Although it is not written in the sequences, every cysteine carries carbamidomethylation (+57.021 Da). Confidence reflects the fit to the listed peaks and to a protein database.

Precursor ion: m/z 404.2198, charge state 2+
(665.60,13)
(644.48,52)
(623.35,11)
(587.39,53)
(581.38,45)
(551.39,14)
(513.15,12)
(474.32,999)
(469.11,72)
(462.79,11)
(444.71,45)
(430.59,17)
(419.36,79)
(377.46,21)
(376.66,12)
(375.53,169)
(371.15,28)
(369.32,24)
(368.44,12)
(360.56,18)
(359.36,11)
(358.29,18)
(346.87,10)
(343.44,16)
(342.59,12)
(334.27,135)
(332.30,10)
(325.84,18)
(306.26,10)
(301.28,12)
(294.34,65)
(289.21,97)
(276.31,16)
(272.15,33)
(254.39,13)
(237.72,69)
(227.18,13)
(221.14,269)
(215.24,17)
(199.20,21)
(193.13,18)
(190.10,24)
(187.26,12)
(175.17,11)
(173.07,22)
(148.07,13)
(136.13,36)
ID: YGLPTTR
Match confidence: 99%
Competing matches: none in contention
Modifications: none
Calculated monoisotopic mass: 806.4287 Da
Explained intensity: 61%
Backbone bonds with an ion: 3 of 6
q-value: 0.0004
Taxon: Drosophila melanogaster
Order not shown by the fragments: P4-R7
Assignments:
474.32  y4
221.14  b2
334.27  b3
237.72  y4++
294.34  y5++
587.39  y5
644.48  y6

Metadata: The biological material was derived from Drosophila melanogaster. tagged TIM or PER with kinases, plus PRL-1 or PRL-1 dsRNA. Digestion: trypsin. The spectra come from LTQ Orbitrap Elite, and fragmentation was by CID. Expect fragment mass errors of up to 0.5 m/z.